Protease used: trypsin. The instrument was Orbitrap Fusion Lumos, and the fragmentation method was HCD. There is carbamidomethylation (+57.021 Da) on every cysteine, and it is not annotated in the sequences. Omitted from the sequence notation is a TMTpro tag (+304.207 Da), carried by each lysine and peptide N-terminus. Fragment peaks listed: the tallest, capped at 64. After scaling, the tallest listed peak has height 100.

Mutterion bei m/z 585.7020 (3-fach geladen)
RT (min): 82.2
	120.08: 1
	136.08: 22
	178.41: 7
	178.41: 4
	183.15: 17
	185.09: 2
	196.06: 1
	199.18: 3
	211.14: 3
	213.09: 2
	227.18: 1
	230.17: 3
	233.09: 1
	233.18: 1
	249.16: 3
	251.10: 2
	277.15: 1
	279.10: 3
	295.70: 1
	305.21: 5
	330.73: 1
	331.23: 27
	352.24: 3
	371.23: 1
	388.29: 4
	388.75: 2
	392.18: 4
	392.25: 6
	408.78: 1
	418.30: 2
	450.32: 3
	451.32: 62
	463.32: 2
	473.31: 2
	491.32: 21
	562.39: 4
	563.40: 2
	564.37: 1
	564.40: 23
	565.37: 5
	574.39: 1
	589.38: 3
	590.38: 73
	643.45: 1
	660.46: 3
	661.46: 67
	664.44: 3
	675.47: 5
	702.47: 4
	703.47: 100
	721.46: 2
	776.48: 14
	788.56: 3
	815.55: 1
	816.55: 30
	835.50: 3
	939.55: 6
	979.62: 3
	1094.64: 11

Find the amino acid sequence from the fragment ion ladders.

Precursor m/z 585.7020 at 3+ works out to 1754.084 Da neutral mass.

Starting from water plus a proton (19.018), the y series reads from the C-terminus:
y1 451.32: +432.30 = K(+304.21)
y2 564.40: +113.08 = L/I
y3 661.46: +97.06 = P
y4 776.48: +115.02 = D
y5 939.55: +163.07 = Y
Delta (MH+ - last y): 815.54 = an unread stretch

b ladder, starting at 1.007 for a proton, read from the N-terminus:
b1 392.25: +391.24 = S with the terminal +304.21
b2 491.32: +99.07 = V
b3 590.38: +99.06 = V
b4 703.47: +113.09 = L/I
b5 816.55: +113.08 = L/I
b6 979.62: +163.07 = Y
b7 1094.64: +115.02 = D
From the last b ion up to MH+ less water: 642.44 = an unread stretch

Spectrum assigned to SVVLIYDPIK (calc. 1754.084 Da). Caveat: nothing in these steps tells L from I.

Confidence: firm, 99%
Peaks accounted for:
mz,ion
451.32,y1
564.40,y2
661.46,y3
331.23,y3^2
776.48,y4
388.75,y4^2
939.55,y5
392.25,b1
491.32,b2
590.38,b3
703.47,b4
816.55,b5
979.62,b6
1094.64,b7
643.45,y3-H2O
473.31,b2-H2O
463.32,a2
562.39,a3
675.47,a4
788.56,a5
183.15,internal PI-CO
185.09,internal DP-CO
199.18,internal LI-CO
211.14,internal PI
213.09,internal DP
227.18,internal LI
249.16,internal IY-CO
251.10,internal YD-CO
277.15,internal IY
279.10,internal YD
392.18,internal IYD
136.08,imm Y
305.21,whole tag